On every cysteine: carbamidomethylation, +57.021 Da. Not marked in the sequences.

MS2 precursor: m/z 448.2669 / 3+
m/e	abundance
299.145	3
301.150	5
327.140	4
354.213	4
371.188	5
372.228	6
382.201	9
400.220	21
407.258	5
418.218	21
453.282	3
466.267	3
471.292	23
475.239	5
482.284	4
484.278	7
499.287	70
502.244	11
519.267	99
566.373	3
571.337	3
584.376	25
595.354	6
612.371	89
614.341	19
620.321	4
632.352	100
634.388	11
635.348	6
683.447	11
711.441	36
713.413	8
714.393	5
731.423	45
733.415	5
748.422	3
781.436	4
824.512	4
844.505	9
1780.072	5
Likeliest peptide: KGDVVIVLTGWR (prob. 0.99)
Molecular formula: C62H103N17O16; Monoisotopic mass: 1341.7769 Da; Intensity explained: 84%; Bonds covered: 7 of 11; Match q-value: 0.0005; Measured neutral mass: 1341.779 Da; Order taken from the database: K1-D3, G10-R12
Ion assignments:
y3 +GWR: 418.218
y4 +T: 519.267
y5 +L: 632.352
y6 +V: 731.423
y7 +I: 844.505
b3 +KGD: 301.150
b4 +V: 400.220
b5 +V: 499.287
b6 +I: 612.371
b7 +V: 711.441
y4-NH3: 502.244
y5-H2O: 614.341
y6-H2O: 713.413
y6-NH3: 714.393
a5: 471.292
a6: 584.376
a7: 683.447

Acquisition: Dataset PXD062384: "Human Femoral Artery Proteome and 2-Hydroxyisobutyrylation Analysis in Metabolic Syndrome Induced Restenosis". Species of origin: Homo sapiens. Proteins were proteolysed with trypsin. The instrument was timsTOF Pro. Note that fragments of known charge are reported as if singly charged.